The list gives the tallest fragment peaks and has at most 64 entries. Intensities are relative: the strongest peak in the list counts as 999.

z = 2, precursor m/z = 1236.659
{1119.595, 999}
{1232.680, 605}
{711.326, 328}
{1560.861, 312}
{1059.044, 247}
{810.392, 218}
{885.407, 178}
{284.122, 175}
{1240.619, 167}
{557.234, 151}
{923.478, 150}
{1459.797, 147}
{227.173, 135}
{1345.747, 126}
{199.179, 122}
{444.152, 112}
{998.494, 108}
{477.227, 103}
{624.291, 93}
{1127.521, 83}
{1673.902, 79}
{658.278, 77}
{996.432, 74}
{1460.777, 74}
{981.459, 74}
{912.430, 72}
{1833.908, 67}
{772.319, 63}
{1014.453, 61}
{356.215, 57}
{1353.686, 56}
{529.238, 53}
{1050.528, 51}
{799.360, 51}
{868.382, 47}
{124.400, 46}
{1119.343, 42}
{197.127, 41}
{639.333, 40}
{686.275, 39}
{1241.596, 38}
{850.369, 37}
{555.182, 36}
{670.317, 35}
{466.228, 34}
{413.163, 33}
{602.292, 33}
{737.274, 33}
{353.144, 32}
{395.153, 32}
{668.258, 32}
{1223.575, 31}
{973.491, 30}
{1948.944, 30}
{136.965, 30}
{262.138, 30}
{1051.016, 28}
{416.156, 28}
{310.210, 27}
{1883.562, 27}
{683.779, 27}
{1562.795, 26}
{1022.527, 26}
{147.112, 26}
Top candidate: LLEPADC(+57.02)ITNILPVIVSFSQDK - secure, 99%
Cleavages seen: 16 of 21
Order not shown by the fragments: P4-D6, P13-V14, S19-Q20
Matched peaks:
m/z 147.112: y1
m/z 197.127: internal PV
m/z 199.179: a2
m/z 227.173: b2
m/z 262.138: y2
m/z 284.122: internal PAD
m/z 310.210: internal LPV
m/z 356.215: b3
m/z 413.163: internal EPAD
m/z 444.152: internal PADC(+57.02)
m/z 477.227: y4
m/z 557.234: internal PADC(+57.02)I
m/z 624.291: y5
m/z 639.333: b6
m/z 658.278: internal PADC(+57.02)IT
m/z 711.326: y6
m/z 799.360: b7
m/z 810.392: y7
m/z 923.478: y8
m/z 1050.528: y19-17(2+)
m/z 1059.044: y19(2+)
m/z 1119.595: y10
m/z 1127.521: b10
m/z 1223.575: b11-17
m/z 1232.680: y11
m/z 1240.619: b11
m/z 1345.747: y12
m/z 1353.686: b12
m/z 1459.797: y13
m/z 1560.861: y14

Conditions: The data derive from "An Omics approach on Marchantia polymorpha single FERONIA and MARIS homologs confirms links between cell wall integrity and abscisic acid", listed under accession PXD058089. The analysed material came from Marchantia polymorpha. The protease here was trypsin. Mass spectrometer: Q Exactive Plus. Fragmentation method: HCD.